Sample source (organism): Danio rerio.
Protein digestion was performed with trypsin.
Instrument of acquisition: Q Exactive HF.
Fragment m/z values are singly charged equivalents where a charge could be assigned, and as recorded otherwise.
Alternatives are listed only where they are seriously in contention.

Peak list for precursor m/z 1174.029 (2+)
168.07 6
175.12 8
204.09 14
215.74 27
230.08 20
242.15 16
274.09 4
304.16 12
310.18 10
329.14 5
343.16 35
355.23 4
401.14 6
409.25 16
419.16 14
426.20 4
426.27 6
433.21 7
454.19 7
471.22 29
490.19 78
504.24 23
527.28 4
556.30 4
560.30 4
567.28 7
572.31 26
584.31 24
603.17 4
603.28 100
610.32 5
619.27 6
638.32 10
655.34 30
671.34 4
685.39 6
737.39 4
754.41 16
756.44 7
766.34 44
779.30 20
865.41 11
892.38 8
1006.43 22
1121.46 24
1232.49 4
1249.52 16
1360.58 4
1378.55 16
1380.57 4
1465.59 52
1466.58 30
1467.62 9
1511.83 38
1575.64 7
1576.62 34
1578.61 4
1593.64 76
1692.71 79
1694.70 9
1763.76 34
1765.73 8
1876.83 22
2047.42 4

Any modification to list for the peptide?
Yes, this peptide has carbamidomethylation on C15.

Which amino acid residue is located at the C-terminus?
Arginine [R].

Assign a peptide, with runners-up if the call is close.
NDLQLAVQSEQDNLC(cam)DAEER [99%]

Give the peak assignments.
175.12 [y1+] | 230.08 [b2+] | 242.15 [int LQ] | 304.16 [y2+] | 343.16 [b3+] | 355.23 [int LQL] | 426.27 [int LQLA] | 433.21 [y3+] | 454.19 [b4-NH3+] | 471.22 [b4+] | 504.24 [y4+] | 567.28 [b5-NH3+] | 584.31 [b5+] | 619.27 [y5+] | 638.32 [b6-NH3+] | 655.34 [b6+] | 737.39 [b7-NH3+] | 754.41 [b7+] | 779.30 [y6+] | 892.38 [y7+] | 1006.43 [y8+] | 1121.46 [y9+] | 1232.49 [y10-NH3+] | 1249.52 [y10+] | 1378.55 [y11+] | 1465.59 [y12+] | 1575.64 [y13-H2O+] | 1576.62 [y13-NH3+] | 1593.64 [y13+] | 1692.71 [y14+] | 1763.76 [y15+] | 1876.83 [y16+]

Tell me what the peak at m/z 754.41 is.
m/z 754.41 is b7+: the first 7 residues (NDLQLAV), charge 1+.

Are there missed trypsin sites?
None were missed.

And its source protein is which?
Myosin-7 (LOC100329748, A0AC58ISS6), residues 889 to 908.

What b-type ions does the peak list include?
b2, b3, b4, b5, b6 and b7.